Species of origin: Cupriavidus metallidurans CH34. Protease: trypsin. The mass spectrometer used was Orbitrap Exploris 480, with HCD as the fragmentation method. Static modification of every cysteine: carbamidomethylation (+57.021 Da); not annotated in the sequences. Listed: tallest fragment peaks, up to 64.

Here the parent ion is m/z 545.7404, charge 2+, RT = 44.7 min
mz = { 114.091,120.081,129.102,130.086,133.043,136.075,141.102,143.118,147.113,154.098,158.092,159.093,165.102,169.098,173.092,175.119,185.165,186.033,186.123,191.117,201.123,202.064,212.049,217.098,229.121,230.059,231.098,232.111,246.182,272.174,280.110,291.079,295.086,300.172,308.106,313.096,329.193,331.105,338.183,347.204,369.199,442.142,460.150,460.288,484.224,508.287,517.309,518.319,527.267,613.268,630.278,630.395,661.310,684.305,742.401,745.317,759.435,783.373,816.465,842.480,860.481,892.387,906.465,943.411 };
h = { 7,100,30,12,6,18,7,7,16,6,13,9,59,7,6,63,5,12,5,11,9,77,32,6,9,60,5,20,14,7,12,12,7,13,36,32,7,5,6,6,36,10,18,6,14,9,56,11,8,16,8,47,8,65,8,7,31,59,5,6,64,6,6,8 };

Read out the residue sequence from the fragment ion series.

At charge 2+, a precursor m/z of 545.7404 gives a neutral mass of 1089.466 Da.

With water plus a proton (19.018) as the starting point, the y ladder from the C-terminus reads:
y1 175.119: +156.101 = R
y3 369.199: +194.080 = a gap that fits G + H (order open)
y4 484.224: +115.025 = D
y5 613.268: +129.044 = E
y6 684.305: +71.037 = A
y7 783.373: +99.068 = V
y8 943.411: +160.038 = C(+57.02)
The gap from the last y ion to the whole peptide (MH+) is 147.06, which corresponds to F

These steps get as far as FCVAED<194.080>R, leaving the gaps open.

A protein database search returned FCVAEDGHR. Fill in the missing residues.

Gap 194.080 -> GH (194.080)
Calculated mass 1089.466 Da; observed 1089.466 Da.

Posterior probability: 99%
Labelled peaks: 120.081 (imm. F), 684.305 (y6), 175.119 (y1), 783.373 (y7), 308.106 (b2), 369.199 (y3), 613.268 (y5), 484.224 (y4), 158.092 (y1-NH3), 280.110 (a2), 943.411 (y8), 133.043 (imm. C(cam))